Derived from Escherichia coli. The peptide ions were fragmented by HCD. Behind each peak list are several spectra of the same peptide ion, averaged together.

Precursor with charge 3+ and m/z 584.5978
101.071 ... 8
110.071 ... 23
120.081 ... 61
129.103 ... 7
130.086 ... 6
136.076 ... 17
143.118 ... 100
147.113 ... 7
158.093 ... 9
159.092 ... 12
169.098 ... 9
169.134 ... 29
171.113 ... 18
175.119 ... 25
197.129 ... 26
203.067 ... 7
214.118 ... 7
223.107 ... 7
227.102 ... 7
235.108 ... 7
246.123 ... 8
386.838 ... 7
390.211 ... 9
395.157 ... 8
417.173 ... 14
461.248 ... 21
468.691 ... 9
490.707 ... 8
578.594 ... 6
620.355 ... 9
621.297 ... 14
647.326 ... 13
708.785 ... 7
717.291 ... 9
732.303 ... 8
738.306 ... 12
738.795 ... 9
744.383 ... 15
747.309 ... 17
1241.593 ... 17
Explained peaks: 120.081: Imm-F, 136.076: Imm-Y, 143.118: a2, 158.093: y1-NH3, 159.092: Imm-W, 171.113: b2, 175.119: y1, 390.211: y4, 461.248: y5, 578.594: parent-H2O^3, 647.326: y6, 744.383: y7
Top candidate: GISYETATFPWAASGR with a potassium ion in place of a proton (+37.956 Da); the site is not settled 0.90
Protein: Dihydrolipoyl dehydrogenase (lpdA, P0A9P0)
Protein positions: 371-386
Taxon: Escherichia coli